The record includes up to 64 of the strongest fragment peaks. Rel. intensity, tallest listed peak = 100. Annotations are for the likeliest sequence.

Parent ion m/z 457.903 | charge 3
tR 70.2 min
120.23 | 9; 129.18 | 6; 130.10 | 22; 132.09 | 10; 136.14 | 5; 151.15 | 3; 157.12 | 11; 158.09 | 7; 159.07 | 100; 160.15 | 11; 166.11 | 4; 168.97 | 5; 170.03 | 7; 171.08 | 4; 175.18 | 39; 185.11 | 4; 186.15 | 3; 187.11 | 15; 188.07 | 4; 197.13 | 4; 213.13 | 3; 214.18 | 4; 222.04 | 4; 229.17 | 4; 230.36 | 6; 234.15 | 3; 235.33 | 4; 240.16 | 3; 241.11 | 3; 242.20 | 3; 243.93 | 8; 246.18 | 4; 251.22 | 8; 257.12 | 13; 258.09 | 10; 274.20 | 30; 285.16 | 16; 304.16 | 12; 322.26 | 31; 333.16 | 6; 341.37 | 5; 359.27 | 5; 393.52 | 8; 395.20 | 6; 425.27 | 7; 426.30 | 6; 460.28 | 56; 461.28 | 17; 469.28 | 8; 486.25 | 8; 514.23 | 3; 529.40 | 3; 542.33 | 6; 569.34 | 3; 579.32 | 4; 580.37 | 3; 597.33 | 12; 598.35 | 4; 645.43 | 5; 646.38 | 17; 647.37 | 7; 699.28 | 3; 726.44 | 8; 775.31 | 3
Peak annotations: 175.18 is y1 +R, 274.20 is y2 +V, 460.28 is y3 +W, 646.38 is y4 +W, 185.11 is b2 +AI, 322.26 is b3 +H, 469.28 is b4 +F, 597.33 is b5 +Q, 726.44 is b6 +E, 257.12 is y2-NH3, 304.16 is b3-H2O, 579.32 is b5-H2O, 157.12 is a2 or y1-H2O, 120.23 is immonium F, 159.07 is immonium W, 461.28 is y3 iso1, 598.35 is b5 iso1, 647.37 is y4 iso1
ID: AIHFQEWWVR
Estimated confidence: firm
Formula: C67H90N18O14 | Theoretical neutral mass: 1370.6884 Da | Protein: Phosphoenolpyruvate transferase (fbiA, A0QTG2) | Protein positions: 162-171 | Organism: Mycolicibacterium smegmatis | Order taken from the database: A1-I2

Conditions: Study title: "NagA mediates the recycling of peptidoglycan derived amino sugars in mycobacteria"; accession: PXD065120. Organism of origin: Mycolicibacterium smegmatis. Sample details: material: whole cells; medium: Middlebrook 7H9; time: mid-exponential phase (OD600 0.8); genotype: wild type. Enzyme: trypsin. Spectra from Orbitrap Fusion. Fragment tolerance: 0.5 m/z.